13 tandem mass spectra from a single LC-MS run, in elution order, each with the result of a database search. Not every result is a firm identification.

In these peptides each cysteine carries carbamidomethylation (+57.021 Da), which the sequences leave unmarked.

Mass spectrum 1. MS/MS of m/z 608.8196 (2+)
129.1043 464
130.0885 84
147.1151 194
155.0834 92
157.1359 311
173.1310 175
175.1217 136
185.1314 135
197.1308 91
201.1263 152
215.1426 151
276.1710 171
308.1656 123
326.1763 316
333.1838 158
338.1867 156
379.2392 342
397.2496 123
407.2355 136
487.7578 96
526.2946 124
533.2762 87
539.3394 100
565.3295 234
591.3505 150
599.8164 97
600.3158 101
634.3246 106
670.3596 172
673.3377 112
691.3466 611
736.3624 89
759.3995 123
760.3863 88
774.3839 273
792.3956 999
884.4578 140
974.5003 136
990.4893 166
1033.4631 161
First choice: EIT[Dehydrated]VTGTQETR - fairly high, 90%
Matched intensity: 56%
Protein: DNA-directed RNA polymerase subunit beta' (rpoC, P77839)
Residues: 990-1000
Taxon: Brochothrix thermosphacta
Observed mass: 1215.625 Da
Ion assignments: int(VT-CO) (173.1310); y1 (175.1217); int(IT[Dehydrated]) (197.1308); int(VT) (201.1263); a2 (215.1426); y2 (276.1710); b3-H2O (308.1656); b3 (326.1763); int(IT[Dehydrated]VT) (397.2496); b4-H2O (407.2355); y9++ (487.7578); b5 (526.2946); y4 (533.2762); parent-H2O++ (599.8164); parent-H2O++ M+1 (600.3158); y5 (634.3246); y6-H2O (673.3377); y6 (691.3466); y7-H2O (774.3839); y7 (792.3956); y9 (974.5003)

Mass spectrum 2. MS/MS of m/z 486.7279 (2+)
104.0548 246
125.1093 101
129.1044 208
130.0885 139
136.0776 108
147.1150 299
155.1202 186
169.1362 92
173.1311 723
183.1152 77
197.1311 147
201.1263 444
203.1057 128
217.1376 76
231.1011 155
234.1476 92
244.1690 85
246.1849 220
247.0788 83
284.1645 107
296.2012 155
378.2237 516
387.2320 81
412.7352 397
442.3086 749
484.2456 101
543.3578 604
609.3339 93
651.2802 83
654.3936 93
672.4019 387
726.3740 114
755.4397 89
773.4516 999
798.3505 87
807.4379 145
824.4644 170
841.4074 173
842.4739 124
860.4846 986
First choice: MN[Deamidated]ELSYSK - fairly high, 85%; something else - very low, 15%
Matched intensity: 16%
Protein: Large ribosomal subunit protein bL20 (rplT, A0A1D2LY64)
Residues: 71-78
Taxon: Brochothrix thermosphacta
Observed mass: 971.441 Da
Ion assignments: imm. M (104.0548); y1-H2O (129.1044); y1-NH3 (130.0885); imm. Y (136.0776); y1 (147.1150); y2 (234.1476); b2 (247.0788); y4 (484.2456); y6 (726.3740); y7 (841.4074)

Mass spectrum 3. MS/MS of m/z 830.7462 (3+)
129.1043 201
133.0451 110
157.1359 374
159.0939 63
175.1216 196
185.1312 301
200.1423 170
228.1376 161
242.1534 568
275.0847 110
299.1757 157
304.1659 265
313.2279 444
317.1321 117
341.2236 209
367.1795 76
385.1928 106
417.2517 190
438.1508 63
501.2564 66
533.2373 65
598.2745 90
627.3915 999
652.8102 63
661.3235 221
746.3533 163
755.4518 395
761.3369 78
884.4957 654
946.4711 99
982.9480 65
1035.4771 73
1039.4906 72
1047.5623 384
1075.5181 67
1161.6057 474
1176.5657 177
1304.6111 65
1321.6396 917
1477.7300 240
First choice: NIAIITGANDTASPSDYRFDGYK at M+1 - low, 50%; something else - low, 50%
Observed mass: 2489.217 Da (M+1 peak)
Ion assignments: a2 (200.1423); b2 (228.1376); b3 (299.1757); y18++ (982.9480); y19++ (1039.4906)

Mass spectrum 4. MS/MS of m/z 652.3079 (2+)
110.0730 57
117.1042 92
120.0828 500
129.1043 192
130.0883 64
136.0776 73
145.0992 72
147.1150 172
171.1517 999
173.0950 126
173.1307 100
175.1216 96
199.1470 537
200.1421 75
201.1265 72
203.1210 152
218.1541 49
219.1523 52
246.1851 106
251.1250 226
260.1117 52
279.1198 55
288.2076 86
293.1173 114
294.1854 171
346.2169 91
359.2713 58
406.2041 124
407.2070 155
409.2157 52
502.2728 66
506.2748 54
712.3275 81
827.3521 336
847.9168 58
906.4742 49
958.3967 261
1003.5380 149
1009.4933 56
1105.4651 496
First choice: VVFMDS[Formyl]STDFK - very low, 35%; VVFMDSS[Formyl]TDFK - very low, 35%; VVFMDSST[Formyl]DFK - very low, 15%
Localization is not certain.
Protein: Large ribosomal subunit protein bL31B (rpmE2, A0A1D2LJ72)
Residues: 12-22
Taxon: Brochothrix thermosphacta
Observed mass: 1302.601 Da
Ion assignments (top candidate): imm. F (120.0828); y1-H2O (129.1043); y1-NH3 (130.0883); y1 (147.1150); a2 (171.1517); b2 (199.1470); int(FM-CO) (251.1250); int(FM) (279.1198); y2 (294.1854); b3 (346.2169); y3 (409.2157); y6 (712.3275); y7 (827.3521); y8 (958.3967); y9 (1105.4651)

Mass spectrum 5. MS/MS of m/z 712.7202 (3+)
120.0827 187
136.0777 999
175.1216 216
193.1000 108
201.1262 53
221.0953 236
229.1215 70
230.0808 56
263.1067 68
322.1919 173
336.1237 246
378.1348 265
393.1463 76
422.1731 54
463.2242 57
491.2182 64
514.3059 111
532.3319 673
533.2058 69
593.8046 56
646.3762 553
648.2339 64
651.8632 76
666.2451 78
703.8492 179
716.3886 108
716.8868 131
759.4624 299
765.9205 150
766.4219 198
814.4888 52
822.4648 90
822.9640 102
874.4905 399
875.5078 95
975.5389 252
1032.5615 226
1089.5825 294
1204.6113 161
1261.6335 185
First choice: FDDLLVEASTTQATKPLER at M+2 - high, 99%
Matched intensity: 25%
Protein: Peptide ABC transporter substrate-binding protein (BTBSAS_40076, A0A1D2L3X5)
Residues: 482-500
Taxon: Brochothrix thermosphacta
Observed mass: 2135.139 Da (M+2 peak)
Ion assignments: imm. F (120.0827); y1 (175.1216); b2 (263.1067); b3 (378.1348); a4 (463.2242); b4 (491.2182); y4 (514.3059); y12++ (651.8632); y13++ (716.3886); y13++ M+1 (716.8868); y14++ (765.9205); y14++ M+1 (766.4219); y7 (814.4888); y15++ (822.4648); y15++ M+1 (822.9640)

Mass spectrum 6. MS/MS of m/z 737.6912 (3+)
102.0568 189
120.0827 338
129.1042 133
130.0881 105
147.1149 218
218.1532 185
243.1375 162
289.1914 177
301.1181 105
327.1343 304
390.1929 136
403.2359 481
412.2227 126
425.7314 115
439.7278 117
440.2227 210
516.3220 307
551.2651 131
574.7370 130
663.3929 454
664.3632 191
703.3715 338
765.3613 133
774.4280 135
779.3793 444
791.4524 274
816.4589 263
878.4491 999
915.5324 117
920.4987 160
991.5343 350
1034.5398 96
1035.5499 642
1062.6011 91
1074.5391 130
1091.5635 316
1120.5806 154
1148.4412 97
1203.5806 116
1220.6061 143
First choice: EEM[Oxidation]ERDENVFVLGEDVGVK at M+1 - fairly high, 90%
Matched intensity: 21%
Protein: Alpha-ketoacid dehydrogenase subunit beta (CNY62_01965, A0A1D2K762)
Residues: 16-34
Taxon: Brochothrix thermosphacta
Observed mass: 2210.052 Da (M+1 peak)
Ion assignments: a1 (102.0568); imm. F (120.0827); y1-H2O (129.1042); y1-NH3 (130.0881); y1 (147.1149); b9++ (574.7370); y7 (703.3715); y8 (816.4589); y9 (915.5324); y10 (1062.6011)

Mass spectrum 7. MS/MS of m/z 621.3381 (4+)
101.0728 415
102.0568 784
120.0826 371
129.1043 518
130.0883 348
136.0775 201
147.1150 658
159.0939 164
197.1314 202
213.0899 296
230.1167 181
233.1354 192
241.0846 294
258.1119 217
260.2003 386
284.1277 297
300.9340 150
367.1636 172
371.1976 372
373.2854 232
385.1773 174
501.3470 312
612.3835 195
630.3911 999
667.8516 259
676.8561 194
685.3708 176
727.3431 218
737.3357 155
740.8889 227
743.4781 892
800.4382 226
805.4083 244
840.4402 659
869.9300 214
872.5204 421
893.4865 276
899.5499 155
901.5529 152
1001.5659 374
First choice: M[Oxidation]IDHTLLKPDATQEEIEQLIK at M+1 - fairly high, 95%
Matched intensity: 79%
Protein: Deoxyribose-phosphate aldolase (deoC, A0A1D2KKX9)
Residues: 6-26
Taxon: Brochothrix thermosphacta
Observed mass: 2481.323 Da (M+1 peak)
Ion assignments: imm. Q (101.0728); imm. E (102.0568); y1-H2O (129.1043); y1-NH3 (130.0883); y1 (147.1150); b2-CH4SO (197.1314); int(PD) (213.0899); int(TQ) (230.1167); a2 (233.1354); int(QE) (258.1119); y2 (260.2003); int(PDA) (284.1277); int(IEQ) (371.1976); y3 (373.2854); int(PDAT) (385.1773); y4 (501.3470); y5-H2O (612.3835); y5 (630.3911); b12-H2O++ (667.8516); b12++ (676.8561); b13++ (740.8889); y6 (743.4781); b14++ (805.4083); b7 (840.4402); b15++ (869.9300); y7 (872.5204); y8 (1001.5659)

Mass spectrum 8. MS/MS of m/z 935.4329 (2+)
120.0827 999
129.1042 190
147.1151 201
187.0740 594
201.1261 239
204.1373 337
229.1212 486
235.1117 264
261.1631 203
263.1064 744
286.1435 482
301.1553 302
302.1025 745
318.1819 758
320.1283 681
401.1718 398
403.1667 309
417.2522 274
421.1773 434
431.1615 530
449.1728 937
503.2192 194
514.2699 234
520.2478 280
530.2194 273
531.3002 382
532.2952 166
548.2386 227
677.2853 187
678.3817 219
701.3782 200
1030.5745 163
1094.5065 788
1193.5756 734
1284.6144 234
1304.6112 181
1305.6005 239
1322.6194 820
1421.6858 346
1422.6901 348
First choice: FDGEVEVN[Ammonia-loss]DGFFNVNGK - low, 50%; FDGEVEVNDGFFN[Ammonia-loss]VNGK - very low, 20%; something else - very low, 30%
Localization is not certain.
Observed mass: 1868.851 Da
Ion assignments (top candidate): imm. F (120.0827); y1-H2O (129.1042); y1 (147.1151); int(GE) (187.0740); int(EV-CO) (201.1261); y2 (204.1373); int(EV) (229.1212); a2 (235.1117); b2 (263.1064); int(GEV) (286.1435); y3-NH3 (301.1553); int(DGE) (302.1025); y3 (318.1819); b3 (320.1283); int(DGEV) (401.1718); y4 (417.2522); a4 (421.1773); b4-H2O (431.1615); b4 (449.1728); y5-NH3 (514.2699); a5 (520.2478); y5 (531.3002); b5 (548.2386); b6 (677.2853); y10 (1094.5065); y11 (1193.5756); y12-H2O (1304.6112); y12-NH3 (1305.6005); y12 (1322.6194); y13 (1421.6858); y13 M+1 (1422.6901)

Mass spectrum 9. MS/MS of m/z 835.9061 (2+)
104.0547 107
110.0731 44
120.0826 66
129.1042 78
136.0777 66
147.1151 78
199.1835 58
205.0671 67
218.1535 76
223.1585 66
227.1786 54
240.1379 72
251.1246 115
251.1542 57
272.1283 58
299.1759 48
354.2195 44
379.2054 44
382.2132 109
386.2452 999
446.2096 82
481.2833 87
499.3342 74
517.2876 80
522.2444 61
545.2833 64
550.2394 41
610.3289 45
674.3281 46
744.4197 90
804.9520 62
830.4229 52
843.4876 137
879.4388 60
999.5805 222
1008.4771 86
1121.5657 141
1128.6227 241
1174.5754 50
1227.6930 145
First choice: MFDGVIENASDIMTK - fairly high, 90%
Matched intensity: 21%
Observed mass: 1669.798 Da
Peptide ends: one end was not made by the enzyme
Ion assignments: imm. M (104.0547); imm. F (120.0826); y1-H2O (129.1042); y1 (147.1151); a2 (251.1246); y3 (379.2054); a5 (522.2444); b5 (550.2394); y8 (879.4388); y9 (1008.4771); y10 (1121.5657)

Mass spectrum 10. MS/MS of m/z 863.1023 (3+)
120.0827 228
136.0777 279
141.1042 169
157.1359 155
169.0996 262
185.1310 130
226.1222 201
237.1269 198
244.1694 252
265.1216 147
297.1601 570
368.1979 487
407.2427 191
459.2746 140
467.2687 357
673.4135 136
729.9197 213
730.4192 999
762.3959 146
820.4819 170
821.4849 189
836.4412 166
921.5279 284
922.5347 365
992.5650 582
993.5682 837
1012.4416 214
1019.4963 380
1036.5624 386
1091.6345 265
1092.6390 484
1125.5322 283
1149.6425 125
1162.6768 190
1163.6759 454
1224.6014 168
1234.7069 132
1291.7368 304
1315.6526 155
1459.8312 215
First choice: NFKEFLSEYLPAQPGNMSTLDGK at M+1 - very low, 35%; something else - medium, 65%
Observed mass: 2586.285 Da (M+1 peak)
Ion assignments: imm. F (120.0827); imm. Y (136.0777); b6-NH3 (762.3959); y10 (1019.4963); b20-H2O++ (1125.5322); y13 (1315.6526)

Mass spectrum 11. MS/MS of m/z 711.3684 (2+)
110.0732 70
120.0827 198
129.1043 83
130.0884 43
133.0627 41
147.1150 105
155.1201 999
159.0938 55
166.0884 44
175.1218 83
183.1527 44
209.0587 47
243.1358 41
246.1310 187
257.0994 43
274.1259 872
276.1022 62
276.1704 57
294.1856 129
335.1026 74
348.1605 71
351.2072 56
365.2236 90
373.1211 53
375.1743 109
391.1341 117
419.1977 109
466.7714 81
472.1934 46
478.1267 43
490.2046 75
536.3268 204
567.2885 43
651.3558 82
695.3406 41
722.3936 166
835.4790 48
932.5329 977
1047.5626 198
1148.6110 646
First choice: [Carbamyl]-VMTDPIADFLTR - low, 50%; something else - low, 50%
Observed mass: 1420.722 Da
Ion assignments: imm. F (120.0827); y1 (175.1218); a2 (246.1310); b2 (274.1259); y2 (276.1704); b3 (375.1743); y8++ (466.7714); b4-H2O (472.1934); b4 (490.2046); y4 (536.3268); y5 (651.3558); y6 (722.3936); y7 (835.4790); y8 (932.5329); y9 (1047.5626); y10 (1148.6110)

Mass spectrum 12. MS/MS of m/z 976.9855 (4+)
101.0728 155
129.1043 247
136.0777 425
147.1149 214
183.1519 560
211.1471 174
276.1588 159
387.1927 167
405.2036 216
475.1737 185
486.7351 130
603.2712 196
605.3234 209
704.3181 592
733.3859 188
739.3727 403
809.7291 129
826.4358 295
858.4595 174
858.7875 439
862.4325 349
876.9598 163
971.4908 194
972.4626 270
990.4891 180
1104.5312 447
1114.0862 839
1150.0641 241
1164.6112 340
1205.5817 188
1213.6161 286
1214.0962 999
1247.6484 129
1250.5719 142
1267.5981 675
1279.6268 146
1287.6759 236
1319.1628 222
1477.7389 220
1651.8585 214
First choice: GGN[Deamidated]GGLDLADKVVNAIDEHTGTYQPIYDQEQSIEEK - low, 55%; GGNGGLDLADKVVN[Deamidated]AIDEHTGTYQPIYDQEQSIEEK - very low, 15%; something else - very low, 30%
Localization is not certain.
Observed mass: 3903.913 Da
Ion assignments (top candidate): imm. Q (101.0728); y1-H2O (129.1043); imm. Y (136.0777); y1 (147.1149); int(PI-CO) (183.1519); int(PI) (211.1471); y2 (276.1588); y3-H2O (387.1927); y3 (405.2036); y5 (605.3234); y6 (733.3859); b24+++ (809.7291); y7 (862.4325); y8 (990.4891); b23++ (1150.0641); b24-NH3++ (1205.5817); b24++ (1214.0962); y10-H2O (1250.5719); b26++ (1319.1628)

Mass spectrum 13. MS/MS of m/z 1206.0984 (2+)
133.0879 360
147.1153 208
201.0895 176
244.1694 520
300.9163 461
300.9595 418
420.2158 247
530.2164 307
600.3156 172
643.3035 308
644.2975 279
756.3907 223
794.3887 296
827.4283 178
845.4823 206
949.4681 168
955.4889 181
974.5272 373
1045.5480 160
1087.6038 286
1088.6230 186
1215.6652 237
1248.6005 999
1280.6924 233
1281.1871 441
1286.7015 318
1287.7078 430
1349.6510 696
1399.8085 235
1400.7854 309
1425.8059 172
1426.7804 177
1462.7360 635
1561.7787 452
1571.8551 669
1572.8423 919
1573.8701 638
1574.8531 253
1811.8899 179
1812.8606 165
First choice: LGVNN[Deamidated]TSYVITPEEFMEELPK - low, 45%; LGVN[Deamidated]NTSYVITPEEFMEELPK - low, 40%; something else - very low, 15%
Localization is not certain.
Protein: asparagine synthase (glutamine-hydrolyzing) (asnB, A0A1D2LRT6)
Residues: 308-328
Taxon: Brochothrix thermosphacta
Observed mass: 2410.182 Da
Ion assignments (top candidate): y1 (147.1153); y2 (244.1694); b9 (949.4681); y10 (1248.6005); y11 (1349.6510); y12 (1462.7360); y15 (1811.8899)

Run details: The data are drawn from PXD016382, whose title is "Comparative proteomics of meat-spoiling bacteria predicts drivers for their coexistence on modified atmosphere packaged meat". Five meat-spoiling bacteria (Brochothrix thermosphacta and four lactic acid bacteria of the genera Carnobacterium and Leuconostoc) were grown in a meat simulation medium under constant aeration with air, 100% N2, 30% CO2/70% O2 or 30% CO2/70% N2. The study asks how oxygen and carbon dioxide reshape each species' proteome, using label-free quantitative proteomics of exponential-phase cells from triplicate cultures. Experimental condition: material: bacterial cells; medium: meat simulation medium; time: exponential growth phase. The proteins had been digested by trypsin. How were the spectra acquired? On Q Exactive HF-X, using HCD.